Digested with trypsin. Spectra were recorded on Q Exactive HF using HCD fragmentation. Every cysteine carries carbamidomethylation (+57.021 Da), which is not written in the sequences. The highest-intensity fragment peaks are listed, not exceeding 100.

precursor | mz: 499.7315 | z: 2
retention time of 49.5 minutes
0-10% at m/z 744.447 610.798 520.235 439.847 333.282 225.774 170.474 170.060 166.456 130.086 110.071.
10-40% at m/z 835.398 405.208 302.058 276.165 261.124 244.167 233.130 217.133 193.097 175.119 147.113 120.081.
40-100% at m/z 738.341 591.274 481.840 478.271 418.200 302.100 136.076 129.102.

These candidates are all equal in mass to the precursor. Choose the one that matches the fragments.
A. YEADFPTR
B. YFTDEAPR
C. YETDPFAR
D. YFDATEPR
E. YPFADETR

Option E: YPFADETR. Matched b and y ions by option: 4 for A, 3 for B, 3 for C, 3 for D and 9 for E.

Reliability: confident, 99%
Peak annotations: 175.119 is y1 +R; 276.165 is y2 +T; 405.208 is y3 +E; 520.235 is y4 +D; 591.274 is y5 +A; 738.341 is y6 +F; 835.398 is y7 +P; 418.200 is y7^2; 261.124 is b2 +YP; 233.130 is a2; 120.081 is imm(F); 136.076 is imm(Y)